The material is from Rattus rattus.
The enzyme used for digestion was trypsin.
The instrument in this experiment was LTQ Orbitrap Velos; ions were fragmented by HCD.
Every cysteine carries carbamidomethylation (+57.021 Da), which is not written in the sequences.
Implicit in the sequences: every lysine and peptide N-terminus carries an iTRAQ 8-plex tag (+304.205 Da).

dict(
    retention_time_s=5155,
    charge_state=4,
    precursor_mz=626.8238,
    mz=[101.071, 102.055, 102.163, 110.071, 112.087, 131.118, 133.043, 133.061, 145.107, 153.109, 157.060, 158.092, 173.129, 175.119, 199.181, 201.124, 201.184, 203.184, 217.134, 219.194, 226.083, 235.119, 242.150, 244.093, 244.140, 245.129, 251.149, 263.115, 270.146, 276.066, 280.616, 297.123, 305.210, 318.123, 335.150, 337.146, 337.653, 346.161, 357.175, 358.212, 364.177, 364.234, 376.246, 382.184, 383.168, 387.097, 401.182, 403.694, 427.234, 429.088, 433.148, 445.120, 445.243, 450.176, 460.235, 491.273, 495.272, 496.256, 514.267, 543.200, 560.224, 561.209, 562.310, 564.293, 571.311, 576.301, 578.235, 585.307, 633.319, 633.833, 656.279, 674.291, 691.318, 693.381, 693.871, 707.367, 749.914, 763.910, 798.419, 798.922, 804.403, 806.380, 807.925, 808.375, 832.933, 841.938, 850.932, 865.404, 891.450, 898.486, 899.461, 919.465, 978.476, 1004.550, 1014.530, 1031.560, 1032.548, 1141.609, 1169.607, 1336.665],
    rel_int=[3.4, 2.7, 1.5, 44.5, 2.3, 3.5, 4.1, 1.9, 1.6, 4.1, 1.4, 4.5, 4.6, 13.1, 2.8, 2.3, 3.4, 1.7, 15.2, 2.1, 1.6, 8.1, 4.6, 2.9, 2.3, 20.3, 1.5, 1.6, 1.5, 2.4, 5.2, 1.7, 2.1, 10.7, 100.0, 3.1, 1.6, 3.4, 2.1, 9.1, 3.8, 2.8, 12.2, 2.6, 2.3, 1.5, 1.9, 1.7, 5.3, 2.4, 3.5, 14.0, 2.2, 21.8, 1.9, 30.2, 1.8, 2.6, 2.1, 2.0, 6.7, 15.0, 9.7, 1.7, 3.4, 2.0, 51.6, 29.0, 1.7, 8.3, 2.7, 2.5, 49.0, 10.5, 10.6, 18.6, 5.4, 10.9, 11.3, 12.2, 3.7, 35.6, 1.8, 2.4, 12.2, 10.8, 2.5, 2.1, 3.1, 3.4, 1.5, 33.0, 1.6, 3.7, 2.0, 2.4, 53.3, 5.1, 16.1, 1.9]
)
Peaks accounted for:
mz,ion
175.12,y1
335.15,y2
450.18,y3
578.24,y4
691.32,y5
346.16,y5²⁺
804.40,y6
978.48,y8
376.25,b1
491.27,b2
562.31,b3
806.38,b5
919.47,b6
1032.55,b7
1169.61,b8
585.31,b8²⁺
633.83,b9²⁺
707.37,b10²⁺
763.91,b11²⁺
850.93,b13²⁺
158.09,y1-NH3
318.12,y2-NH3
433.15,y3-NH3
560.22,y4-H2O
561.21,y4-NH3
280.62,y4-H2O²⁺
674.29,y5-NH3
337.65,y5-NH3²⁺
1014.53,b7-H2O
576.30,b8-H2O²⁺
798.42,b12-H2O²⁺
841.94,b13-H2O²⁺
898.49,b14-H2O²⁺
1004.55,a7
1141.61,a8
173.13,internal LS-CO
201.12,internal LS
217.13,internal PF-CO
235.12,internal HP
242.15,internal LQ
244.09,internal QD
245.13,internal PF
251.15,internal LH
276.07,internal DC
357.18,internal LQD
358.21,internal PFL
364.23,internal LLH
382.18,internal HPF
445.24,internal PFLS
495.27,internal LHPF
101.07,imm Q
102.06,imm E
110.07,imm H
112.09,imm R-NH3
133.04,imm C(cam)
305.21,whole tag
798.92,b12-H2O²⁺ M+1
Interpretation: ADAEDLLHPFLSSILQDCR
How sure: confident, 99%
Modifications: only the fixed ones; Calculated mass: 2503.2684 Da; Backbone bonds with an ion: 16 of 18; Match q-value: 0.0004; Neutral mass: 2503.266 Da; Stretches of unproven order: E4-D5